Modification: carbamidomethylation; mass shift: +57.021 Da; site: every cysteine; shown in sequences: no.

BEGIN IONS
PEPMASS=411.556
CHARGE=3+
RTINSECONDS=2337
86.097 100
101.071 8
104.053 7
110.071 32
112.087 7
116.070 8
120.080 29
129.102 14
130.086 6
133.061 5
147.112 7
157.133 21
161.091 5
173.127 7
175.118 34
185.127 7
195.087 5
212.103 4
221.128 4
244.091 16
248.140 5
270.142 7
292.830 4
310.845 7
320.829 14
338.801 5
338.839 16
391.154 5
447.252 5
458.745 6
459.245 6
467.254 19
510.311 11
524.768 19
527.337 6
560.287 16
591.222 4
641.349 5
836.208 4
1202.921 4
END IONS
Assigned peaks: 175.118 is y1 | 527.337 is y4 | 467.254 is y7++ | 524.768 is y8++ | 560.287 is y9++ | 185.127 is b2 | 510.311 is y4-NH3 | 641.349 is y5-NH3 | 458.745 is y7-NH3++ | 157.133 is a2 | 244.091 is DQ internal | 86.097 is imm(L/I) | 101.071 is imm(Q) | 104.053 is imm(M) | 112.087 is imm(R-NH3) | 120.080 is imm(F) | 459.245 is y7-NH3++ iso1
Potential peptides:
- LADQFMPVRR [secure]
Theoretical neutral mass: 1231.6496 Da
Bond coverage: 5 of 9
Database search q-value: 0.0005
Protein: Uncharacterized protein (NITMOv2_0666, A0A0K2G911)
Protein positions: 56-65
Precursor neutral mass: 1231.646 Da
Residues whose order the peaks leave open: Q4-M6, P7-R9

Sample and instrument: Sample from Nitrospira moscoviensis. Sample conditions: run type: fraction series; strain: M-1; genome: NZ_CP011801.1; material: cells; medium: NOB mineral salts medium with nitrite; setting: membrane bioreactor, steady state; extract: soluble protein fraction, high pH reversed-phase fractionated; fraction: high pH fraction 6. Digestion of the proteins employed trypsin. Spectra were acquired on Q Exactive.